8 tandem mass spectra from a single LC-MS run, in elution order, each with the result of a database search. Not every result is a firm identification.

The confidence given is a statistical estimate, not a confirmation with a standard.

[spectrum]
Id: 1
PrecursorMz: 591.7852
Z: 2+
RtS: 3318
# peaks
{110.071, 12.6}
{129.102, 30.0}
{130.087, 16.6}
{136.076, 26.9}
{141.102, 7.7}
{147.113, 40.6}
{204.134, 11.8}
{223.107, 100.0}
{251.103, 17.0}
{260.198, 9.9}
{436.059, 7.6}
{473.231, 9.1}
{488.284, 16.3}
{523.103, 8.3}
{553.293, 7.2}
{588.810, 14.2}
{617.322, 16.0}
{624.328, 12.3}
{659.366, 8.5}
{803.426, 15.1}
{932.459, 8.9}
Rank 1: SYESVE(+57.02)GNIK (prob. 40%)
Peak assignments:
147.11: y1+
260.20: y2+
617.32: y5+
803.43: y7+
932.46: y8+
251.10: b2+
129.10: y1-H2O+
130.09: y1-NH3+
223.11: a2+
136.08: imm Y

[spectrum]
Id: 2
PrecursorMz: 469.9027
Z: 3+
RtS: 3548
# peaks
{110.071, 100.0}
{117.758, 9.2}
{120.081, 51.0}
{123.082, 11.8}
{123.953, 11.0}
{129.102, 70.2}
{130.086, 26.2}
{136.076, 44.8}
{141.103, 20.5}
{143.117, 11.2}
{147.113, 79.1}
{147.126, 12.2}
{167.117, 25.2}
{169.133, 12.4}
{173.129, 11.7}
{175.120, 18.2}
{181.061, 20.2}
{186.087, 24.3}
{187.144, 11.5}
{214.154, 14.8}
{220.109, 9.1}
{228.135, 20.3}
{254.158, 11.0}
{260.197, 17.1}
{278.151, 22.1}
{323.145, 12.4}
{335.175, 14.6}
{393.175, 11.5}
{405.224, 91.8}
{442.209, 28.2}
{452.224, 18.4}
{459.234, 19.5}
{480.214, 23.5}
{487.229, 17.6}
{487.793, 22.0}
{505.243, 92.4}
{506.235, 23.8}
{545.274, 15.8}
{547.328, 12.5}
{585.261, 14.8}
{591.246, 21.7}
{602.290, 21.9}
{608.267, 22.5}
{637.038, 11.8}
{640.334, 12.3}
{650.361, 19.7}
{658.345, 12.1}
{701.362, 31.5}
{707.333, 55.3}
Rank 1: KFNDPVVQSDMK (prob. 60%); else (+57.02)-KFGDPVVQSDMK (prob. 25%)
Peak assignments for the leading candidate:
147.11: y1+
278.15: y2+
393.18: y3+
480.21: y4+
608.27: y5+
707.33: y6+
452.22: y8++
505.24: b4+
602.29: b5+
701.36: b6+
129.10: y1-H2O+
130.09: y1-NH3+
591.25: y5-NH3+
487.23: b4-H2O+
585.26: b5-NH3+
120.08: imm F

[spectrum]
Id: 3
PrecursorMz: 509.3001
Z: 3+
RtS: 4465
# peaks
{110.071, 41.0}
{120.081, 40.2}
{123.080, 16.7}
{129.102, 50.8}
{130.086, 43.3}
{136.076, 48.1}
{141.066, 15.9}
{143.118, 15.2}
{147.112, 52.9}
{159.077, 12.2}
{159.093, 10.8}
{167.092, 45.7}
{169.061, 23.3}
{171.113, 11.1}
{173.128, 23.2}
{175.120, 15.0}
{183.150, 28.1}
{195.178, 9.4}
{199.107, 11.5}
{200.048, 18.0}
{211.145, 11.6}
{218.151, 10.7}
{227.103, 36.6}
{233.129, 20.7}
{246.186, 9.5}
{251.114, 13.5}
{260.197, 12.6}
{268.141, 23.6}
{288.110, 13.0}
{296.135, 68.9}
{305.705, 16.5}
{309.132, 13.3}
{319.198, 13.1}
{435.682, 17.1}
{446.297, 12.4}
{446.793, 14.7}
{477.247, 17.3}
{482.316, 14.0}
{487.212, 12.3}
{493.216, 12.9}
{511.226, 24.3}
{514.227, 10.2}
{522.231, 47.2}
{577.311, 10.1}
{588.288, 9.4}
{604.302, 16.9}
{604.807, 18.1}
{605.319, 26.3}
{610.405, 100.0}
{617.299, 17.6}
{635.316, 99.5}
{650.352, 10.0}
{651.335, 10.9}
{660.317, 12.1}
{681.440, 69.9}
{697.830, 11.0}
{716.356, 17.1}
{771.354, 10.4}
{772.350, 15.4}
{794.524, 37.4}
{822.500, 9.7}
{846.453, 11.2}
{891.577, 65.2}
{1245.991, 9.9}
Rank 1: (+57.02)-HTPELPLAPRPLK (prob. 50%); else H(+57.02)TPELPLAPRPLK (prob. 20%)
Peak assignments for the leading candidate:
147.11: y1+
260.20: y2+
610.41: y5+
305.71: y5++
681.44: y6+
794.52: y7+
891.58: y8+
446.30: y8++
296.14: b2+
522.23: b4+
635.32: b5+
129.10: y1-H2O+
130.09: y1-NH3+
617.30: b5-H2O+
167.09: a1+
268.14: a2+
171.11: TP-CO internal
183.15: LP-CO internal
199.11: TP internal
211.15: LP internal
227.10: PE internal
110.07: imm H

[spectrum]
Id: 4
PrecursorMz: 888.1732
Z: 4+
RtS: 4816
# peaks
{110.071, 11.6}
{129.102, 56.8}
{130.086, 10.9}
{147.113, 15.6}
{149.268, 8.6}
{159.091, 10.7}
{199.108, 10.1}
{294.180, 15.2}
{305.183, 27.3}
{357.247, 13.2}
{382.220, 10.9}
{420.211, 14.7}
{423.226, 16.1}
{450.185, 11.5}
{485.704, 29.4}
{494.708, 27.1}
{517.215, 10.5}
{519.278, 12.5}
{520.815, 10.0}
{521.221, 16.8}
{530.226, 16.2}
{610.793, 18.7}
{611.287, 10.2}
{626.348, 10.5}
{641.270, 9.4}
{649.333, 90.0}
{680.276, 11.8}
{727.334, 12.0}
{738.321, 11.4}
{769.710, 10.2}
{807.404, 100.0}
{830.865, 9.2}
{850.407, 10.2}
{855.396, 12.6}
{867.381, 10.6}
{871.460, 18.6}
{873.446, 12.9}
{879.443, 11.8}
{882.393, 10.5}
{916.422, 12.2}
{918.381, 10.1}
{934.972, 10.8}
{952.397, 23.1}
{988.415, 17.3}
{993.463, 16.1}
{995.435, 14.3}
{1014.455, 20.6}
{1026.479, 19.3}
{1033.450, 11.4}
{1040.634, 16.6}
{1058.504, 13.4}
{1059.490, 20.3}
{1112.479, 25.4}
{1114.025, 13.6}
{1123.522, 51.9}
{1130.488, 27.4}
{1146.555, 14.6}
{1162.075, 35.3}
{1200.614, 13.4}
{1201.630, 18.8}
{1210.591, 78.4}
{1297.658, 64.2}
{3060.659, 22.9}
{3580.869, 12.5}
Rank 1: none found

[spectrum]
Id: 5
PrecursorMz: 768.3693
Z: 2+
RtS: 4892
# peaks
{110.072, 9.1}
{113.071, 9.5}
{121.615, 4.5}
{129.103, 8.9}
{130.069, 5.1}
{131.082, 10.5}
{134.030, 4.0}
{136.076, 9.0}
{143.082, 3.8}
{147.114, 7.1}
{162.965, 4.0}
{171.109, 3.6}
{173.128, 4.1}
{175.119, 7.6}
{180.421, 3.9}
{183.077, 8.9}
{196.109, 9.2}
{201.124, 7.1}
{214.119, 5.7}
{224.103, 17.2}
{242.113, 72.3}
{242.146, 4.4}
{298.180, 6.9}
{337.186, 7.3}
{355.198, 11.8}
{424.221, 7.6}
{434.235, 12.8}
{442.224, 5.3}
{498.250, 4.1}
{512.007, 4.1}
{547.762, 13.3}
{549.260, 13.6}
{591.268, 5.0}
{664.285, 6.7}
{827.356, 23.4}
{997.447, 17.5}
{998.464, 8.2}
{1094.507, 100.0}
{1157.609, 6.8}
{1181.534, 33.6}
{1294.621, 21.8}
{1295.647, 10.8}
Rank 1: (+42.01)-AQLSPGIYDDTSAR (prob. 75%)
Peak assignments:
175.12: y1+
434.24: y4+
549.26: y5+
664.29: y6+
827.36: y7+
997.45: y9+
1094.51: y10+
547.76: y10++
1181.53: y11+
591.27: y11++
1294.62: y12+
242.11: b2+
355.20: b3+
442.22: b4+
224.10: b2-H2O+
337.19: b3-H2O+
424.22: b4-H2O+
214.12: a2+
173.13: LS-CO internal
201.12: LS internal
136.08: imm Y

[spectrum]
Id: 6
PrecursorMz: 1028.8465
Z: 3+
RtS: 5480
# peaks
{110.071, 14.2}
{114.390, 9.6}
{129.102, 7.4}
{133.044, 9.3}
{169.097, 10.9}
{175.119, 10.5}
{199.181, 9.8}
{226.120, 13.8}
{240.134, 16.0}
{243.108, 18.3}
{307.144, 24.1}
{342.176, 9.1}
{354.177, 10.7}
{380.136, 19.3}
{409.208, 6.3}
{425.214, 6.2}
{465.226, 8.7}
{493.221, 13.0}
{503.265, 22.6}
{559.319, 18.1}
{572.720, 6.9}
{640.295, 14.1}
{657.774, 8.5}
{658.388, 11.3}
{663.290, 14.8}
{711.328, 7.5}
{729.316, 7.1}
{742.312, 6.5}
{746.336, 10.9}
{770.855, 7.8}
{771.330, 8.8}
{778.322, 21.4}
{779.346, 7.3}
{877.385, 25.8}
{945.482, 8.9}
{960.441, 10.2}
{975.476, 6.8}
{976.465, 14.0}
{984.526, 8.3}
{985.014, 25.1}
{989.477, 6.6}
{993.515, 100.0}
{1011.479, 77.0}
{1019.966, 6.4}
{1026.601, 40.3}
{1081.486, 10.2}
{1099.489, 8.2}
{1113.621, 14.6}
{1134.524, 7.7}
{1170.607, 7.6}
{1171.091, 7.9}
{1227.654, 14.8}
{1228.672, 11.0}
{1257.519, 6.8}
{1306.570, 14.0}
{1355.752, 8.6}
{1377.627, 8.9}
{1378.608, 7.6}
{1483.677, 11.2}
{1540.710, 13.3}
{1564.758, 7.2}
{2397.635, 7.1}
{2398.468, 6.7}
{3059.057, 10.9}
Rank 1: NQVSSQ(+0.98)TPQQPPTSTFQNSPSALVSTPVR (prob. 75%); else NQVSSQTPQQ(+0.98)PPTSTFQNSPSALVSTPVR (prob. 5%); else NQVSSQTPQ(+0.98)QPPTSTFQNSPSALVSTPVR (prob. 5%)
Peak assignments for the leading candidate:
175.12: y1+
559.32: y5+
658.39: y6+
1026.60: y10+
1113.62: y11+
1227.65: y12+
1355.75: y13+
993.52: y19++
243.11: b2+
342.18: b3+
746.34: b7+
1099.49: b10+
984.53: y19-H2O++
985.01: y19-NH3++
729.32: b7-NH3+
1081.49: b10-H2O+
1377.63: b13-NH3+
354.18: PQQ internal

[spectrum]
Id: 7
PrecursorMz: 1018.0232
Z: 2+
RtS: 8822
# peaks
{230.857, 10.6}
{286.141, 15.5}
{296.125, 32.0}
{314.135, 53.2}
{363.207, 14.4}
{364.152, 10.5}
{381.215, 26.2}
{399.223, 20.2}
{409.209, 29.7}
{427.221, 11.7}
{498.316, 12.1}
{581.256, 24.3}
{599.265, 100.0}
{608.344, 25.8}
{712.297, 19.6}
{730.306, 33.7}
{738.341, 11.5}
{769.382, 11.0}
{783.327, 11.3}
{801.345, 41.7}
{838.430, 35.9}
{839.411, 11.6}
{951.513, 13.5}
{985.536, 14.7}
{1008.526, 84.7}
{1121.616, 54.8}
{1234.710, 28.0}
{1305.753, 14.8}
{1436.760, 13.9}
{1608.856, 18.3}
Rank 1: (+26.02)-EGTIGDMAILGITESFQVK (prob. 90%)
Peak assignments:
608.34: y5+
838.43: y7+
951.51: y8+
1008.53: y9+
1121.62: y10+
1234.71: y11+
1305.75: y12+
1436.76: y13+
1608.86: y15+
314.14: b3+
427.22: b4+
599.27: b6+
730.31: b7+
801.35: b8+
296.13: b3-H2O+
409.21: b4-H2O+
581.26: b6-H2O+
712.30: b7-H2O+
783.33: b8-H2O+
286.14: a3+
399.22: a4+
364.15: ESF internal

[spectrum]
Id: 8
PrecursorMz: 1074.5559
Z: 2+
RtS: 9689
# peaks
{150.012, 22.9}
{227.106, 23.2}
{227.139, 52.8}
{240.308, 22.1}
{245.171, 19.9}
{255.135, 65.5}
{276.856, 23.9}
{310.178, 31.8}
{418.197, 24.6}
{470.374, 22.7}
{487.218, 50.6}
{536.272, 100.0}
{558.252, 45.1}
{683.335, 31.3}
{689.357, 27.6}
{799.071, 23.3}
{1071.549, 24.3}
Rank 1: (+26.02)-DLYSALIQFFQIFPEYK (prob. 40%)
Peak assignments:
310.18: y2+
536.27: y4+
683.34: y5+
1071.55: y8+
255.14: b2+
418.20: b3+
689.36: b6+
487.22: b4-H2O+
558.25: b5-H2O+
227.14: a2+

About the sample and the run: Proteolysis was carried out with trypsin. Fragmentation: HCD.